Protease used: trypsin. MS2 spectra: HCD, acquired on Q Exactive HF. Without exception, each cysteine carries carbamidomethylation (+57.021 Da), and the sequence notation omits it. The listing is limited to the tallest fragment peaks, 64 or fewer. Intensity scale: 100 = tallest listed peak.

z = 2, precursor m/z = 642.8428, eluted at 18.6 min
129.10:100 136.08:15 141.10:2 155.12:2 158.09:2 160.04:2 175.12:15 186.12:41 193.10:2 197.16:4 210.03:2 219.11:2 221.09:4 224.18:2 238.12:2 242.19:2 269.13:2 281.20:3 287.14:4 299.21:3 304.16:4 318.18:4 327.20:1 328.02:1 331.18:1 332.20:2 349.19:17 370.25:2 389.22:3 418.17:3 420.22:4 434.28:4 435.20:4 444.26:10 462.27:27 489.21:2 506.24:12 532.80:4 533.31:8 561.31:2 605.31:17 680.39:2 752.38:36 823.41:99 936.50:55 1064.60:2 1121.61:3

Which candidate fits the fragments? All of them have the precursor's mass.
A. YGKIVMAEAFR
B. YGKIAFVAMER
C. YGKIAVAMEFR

The peptide is YGKIAFVAMER (B). Looking at matched b and y ions, we get 10 for A, 17 for B and 12 for C.

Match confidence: 99%
Fragment ions: Imm-Y = 136.08, y1-NH3+ = 158.09, y1+ = 175.12, int(GK) = 186.12, a2+ = 193.10, int(AF) = 219.11, b2+ = 221.09, int(KI) = 242.19, y2-NH3+ = 287.14, int(GKI) = 299.21, y2+ = 304.16, int(AFV) = 318.18, b3-H2O+ = 331.18, int(IAF) = 332.20, b3+ = 349.19, int(GKIA) = 370.25, int(AFVA) = 389.22, y3-NH3+ = 418.17, a4+ = 434.28, y3+ = 435.20, b4-H2O+ = 444.26, b4+ = 462.27, y4-NH3+ = 489.21, y4+ = 506.24, y9++ = 532.80, b5+ = 533.31, y10++ = 561.31, y5+ = 605.31, b6+ = 680.39, y6+ = 752.38, y7+ = 823.41, y8+ = 936.50, y9+ = 1064.60, y10+ = 1121.61